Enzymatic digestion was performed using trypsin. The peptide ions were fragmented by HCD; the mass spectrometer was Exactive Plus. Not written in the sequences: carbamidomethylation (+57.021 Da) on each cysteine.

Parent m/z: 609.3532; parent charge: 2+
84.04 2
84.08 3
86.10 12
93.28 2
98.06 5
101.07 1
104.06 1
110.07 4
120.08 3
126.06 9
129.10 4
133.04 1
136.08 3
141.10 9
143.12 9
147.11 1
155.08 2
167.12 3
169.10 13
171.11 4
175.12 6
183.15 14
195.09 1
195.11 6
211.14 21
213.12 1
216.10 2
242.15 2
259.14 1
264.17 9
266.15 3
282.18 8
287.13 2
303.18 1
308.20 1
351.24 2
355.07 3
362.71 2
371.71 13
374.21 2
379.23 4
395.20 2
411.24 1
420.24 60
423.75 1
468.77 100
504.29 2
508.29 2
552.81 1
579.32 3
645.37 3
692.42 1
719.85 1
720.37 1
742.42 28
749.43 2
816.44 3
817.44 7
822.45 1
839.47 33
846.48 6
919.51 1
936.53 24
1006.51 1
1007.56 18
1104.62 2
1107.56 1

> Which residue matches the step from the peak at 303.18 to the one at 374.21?
Difference 71.03, in line with alanine (A) (residue mass 71.04).

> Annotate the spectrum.
ion	m/z
imm(L/I)	86.10
int(PA-CO)	141.10
int(PG)	155.08
int(PP-CO)	167.12
int(PA)	169.10
y1	175.12
a2	183.15
int(PP)	195.11
b2	211.14
b3-H2O	264.17
int(PAP)	266.15
b3	282.18
y3	303.18
a4	351.24
y8-H2O++	362.71
y8++	371.71
y4	374.21
b4	379.23
y9-H2O++	411.24
y9++	420.24
y10++	468.77
y11++	504.29
y12++	552.81
y7	645.37
y8	742.42
y9-NH3	822.45
y9	839.47
y10-NH3	919.51
y10	936.53
y11	1007.56
y12	1104.62

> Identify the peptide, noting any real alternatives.
* LPAPPPGTLAGAR [99%]
Probable co-eluting peptide: AVAFHGHTCPGLAIGYR (3+), giving b2 171.11, b3 242.15, y3 395.20, y4 508.29, y5 579.32, y7 749.43, y8 846.48, y9 1006.51, y10 1107.56